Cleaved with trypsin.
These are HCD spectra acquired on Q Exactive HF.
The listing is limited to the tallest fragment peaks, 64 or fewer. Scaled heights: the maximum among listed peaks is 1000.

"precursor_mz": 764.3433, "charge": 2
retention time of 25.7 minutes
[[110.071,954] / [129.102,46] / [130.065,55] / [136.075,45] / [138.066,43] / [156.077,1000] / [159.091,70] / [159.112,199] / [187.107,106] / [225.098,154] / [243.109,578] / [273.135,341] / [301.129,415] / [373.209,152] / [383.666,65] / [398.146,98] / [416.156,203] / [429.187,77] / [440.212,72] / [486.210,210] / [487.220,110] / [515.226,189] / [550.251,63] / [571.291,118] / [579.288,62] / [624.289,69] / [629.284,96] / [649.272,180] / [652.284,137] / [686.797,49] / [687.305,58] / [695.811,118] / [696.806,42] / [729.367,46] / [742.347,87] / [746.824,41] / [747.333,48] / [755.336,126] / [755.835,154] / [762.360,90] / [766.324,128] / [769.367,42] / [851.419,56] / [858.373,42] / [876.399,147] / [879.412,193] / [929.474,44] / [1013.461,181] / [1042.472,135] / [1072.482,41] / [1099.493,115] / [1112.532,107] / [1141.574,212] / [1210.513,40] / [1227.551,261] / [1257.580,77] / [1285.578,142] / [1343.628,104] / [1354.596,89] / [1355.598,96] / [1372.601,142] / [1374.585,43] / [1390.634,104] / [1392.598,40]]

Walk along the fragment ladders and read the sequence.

Since the precursor at m/z 764.3433 has charge 2+, its neutral mass is 1526.672 Da.

Starting from water plus a proton (19.018), the y series reads from the C-terminus:
y1 156.077: +137.059 = H
y2 243.109: +87.032 = S
y3 429.187: +186.078 = W
y4 486.210: +57.023 = G
y5 649.272: +163.062 = Y
y6 762.360: +113.088 = L/I
y7 876.399: +114.039 = N
y8 1013.461: +137.062 = H
y9 1112.532: +99.071 = V
y10 1227.551: +115.019 = D
y11 1390.634: +163.083 = Y
What remains between the final y ion and the whole peptide (MH+)? 137.05 = H

b ladder, read from the N-terminal end, beginning with a proton (1.007):
b2 301.129: +300.122 = a gap, perhaps H + Y, or N + W
b3 416.156: +115.027 = D
b4 515.226: +99.070 = V
b5 652.284: +137.058 = H
b6 766.324: +114.040 = N
b7 879.412: +113.088 = L/I
b8 1042.472: +163.060 = Y
b9 1099.493: +57.021 = G
b10 1285.578: +186.085 = W
b11 1372.601: +87.023 = S
Going from the last b ion to the whole peptide (MH+ minus water): 137.07 = H

Matched peptide: HYDVHNLYGWSH. Calculated mass: 1526.669 Da. The steps do not tell L from I, so the letters chosen there are not shown by the ladders.

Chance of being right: 0.99
Assignments: 156.077 = y1 +H, 243.109 = y2 +S, 429.187 = y3 +W, 486.210 = y4 +G, 649.272 = y5 +Y, 762.360 = y6 +L, 876.399 = y7 +N, 1013.461 = y8 +H, 1112.532 = y9 +V, 1227.551 = y10 +D, 1390.634 = y11 +Y, 695.811 = y11++, 301.129 = b2 +HY, 416.156 = b3 +D, 515.226 = b4 +V, 652.284 = b5 +H, 766.324 = b6 +N, 383.666 = b6++, 879.412 = b7 +L, 440.212 = b7++, 1042.472 = b8 +Y, 1099.493 = b9 +G, 550.251 = b9++, 1285.578 = b10 +W, 1372.601 = b11 +S, 686.797 = b11++, 138.066 = y1-H2O, 225.098 = y2-H2O, 1210.513 = y10-NH3, 687.305 = y11-NH3++, 398.146 = b3-H2O, 1354.596 = b11-H2O, 273.135 = a2, 624.289 = a5, 851.419 = a7, 1257.580 = a10, 755.336 = prec-H2O++, 755.835 = prec-NH3++, 110.071 = Imm-H, 136.075 = Imm-Y, 159.091 = Imm-W, 1355.598 = b11-H2O 13C